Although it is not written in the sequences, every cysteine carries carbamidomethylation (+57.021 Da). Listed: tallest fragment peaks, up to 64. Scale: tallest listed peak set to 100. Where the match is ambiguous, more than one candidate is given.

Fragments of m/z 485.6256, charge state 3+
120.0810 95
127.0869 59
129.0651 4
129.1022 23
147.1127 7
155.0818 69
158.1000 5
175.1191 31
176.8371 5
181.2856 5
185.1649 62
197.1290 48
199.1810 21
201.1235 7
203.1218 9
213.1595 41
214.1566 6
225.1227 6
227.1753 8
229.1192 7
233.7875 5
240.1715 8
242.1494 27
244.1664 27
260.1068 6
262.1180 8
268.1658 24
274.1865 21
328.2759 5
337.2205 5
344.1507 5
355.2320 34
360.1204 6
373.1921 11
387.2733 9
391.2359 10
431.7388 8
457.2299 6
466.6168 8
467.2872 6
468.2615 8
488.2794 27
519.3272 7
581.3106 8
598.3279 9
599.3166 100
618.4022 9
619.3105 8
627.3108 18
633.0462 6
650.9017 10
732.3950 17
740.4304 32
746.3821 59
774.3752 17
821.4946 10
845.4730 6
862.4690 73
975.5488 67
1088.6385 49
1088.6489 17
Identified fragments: 147.1127 y1, 244.1664 y2, 391.2359 y3, 519.3272 y4, 618.4022 y5, 862.4690 y7, 431.7388 y7²⁺, 975.5488 y8, 488.2794 y8²⁺, 1088.6385 y9, 650.9017 y11²⁺, 466.6168 y12³⁺, 155.0818 b2, 268.1658 b3, 129.1022 y1-H2O, 127.0869 a2, 240.1715 a3, 185.1649 int LV-CO, 199.1810 int IL-CO, 201.1235 int LD-CO, 213.1595 int LV, 227.1753 int IL, 229.1192 int LD, 457.2299 int LDEV, 120.0810 F immonium
Peptide call: GPLVILDEVKFPK
Confidence in the match: 0.99
Monoisotopic mass: 1453.8545 Da
Explained intensity: 56%
Cleavages seen: 11 of 12
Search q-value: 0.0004
Neutral mass: 1453.855 Da
Specificity: one end was not made by the enzyme
Order taken from the database: D7-E8

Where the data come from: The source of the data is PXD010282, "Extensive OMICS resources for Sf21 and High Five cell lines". Species listed for the study: Spodoptera frugiperda and Trichoplusia ni. Sample details: strain: High Five; material: cells; extract: tryptic peptides, high pH reversed-phase prefractionated; method: MaxQuant Andromeda peak list, HCD FTMS. Enzyme: trypsin. Where isotope peaks gave a fragment's charge, it was converted to its singly charged m/z.